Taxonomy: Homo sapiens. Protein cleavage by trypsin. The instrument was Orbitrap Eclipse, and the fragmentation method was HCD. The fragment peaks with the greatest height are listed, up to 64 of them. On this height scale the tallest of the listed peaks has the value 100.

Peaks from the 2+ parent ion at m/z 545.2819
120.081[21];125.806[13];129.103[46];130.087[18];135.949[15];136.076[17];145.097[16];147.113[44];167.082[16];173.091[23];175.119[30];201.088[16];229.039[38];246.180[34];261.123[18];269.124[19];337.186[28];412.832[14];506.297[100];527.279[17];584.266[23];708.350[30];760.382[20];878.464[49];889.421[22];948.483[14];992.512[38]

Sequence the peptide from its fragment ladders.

Since the precursor at m/z 545.2819 has charge 2+, its neutral mass is 1088.549 Da.

y ladder from the C-terminus, baseline water + proton = 19.018:
y1 147.113: +128.095 = K
y2 246.180: +99.067 = V
y4 506.297: +260.117 = a mass that would fit L/I + M(+15.99), or P + Y
y6 708.350: +202.053 = a mass that would fit D + S
y8 878.464: +170.114 = a mass that would fit A + V, or G + L/I
y9 992.512: +114.048 = N
From the end of the y ladder to the whole peptide (MH+): 97.04 = P

Reading the b ions from the N-terminus, with a proton (1.007) as the start:
b? 269.124: +268.117 = a mass that would fit H + M
b? 584.266: +315.142 = a gap that this step does not resolve

Between the cleavages of b 269.124 and y 878.464, by the precursor mass: 57.02 = G
Between the cleavages of b 269.124 and y 708.350, by the precursor mass: 113.09 = L/I

Sequence with mass gaps: PNGL(202.053 Da)(260.117 Da)VK. Mass does not tell L from I, so L stands for either.

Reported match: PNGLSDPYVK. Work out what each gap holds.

The gap of 202.053 is SD, calculated 202.059.
The gap of 260.117 is PY, calculated 260.116.
Total: 1088.550 Da calculated, 1088.549 Da from the precursor.

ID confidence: almost certain
Labelled peaks: 147.113 -> y1, 246.180 -> y2, 506.297 -> y4, 708.350 -> y6, 878.464 -> y8, 992.512 -> y9, 269.124 -> b3, 584.266 -> b6, 129.103 -> y1-H2O, 130.087 -> y1-NH3, 261.123 -> int(PY), 136.076 -> imm(Y)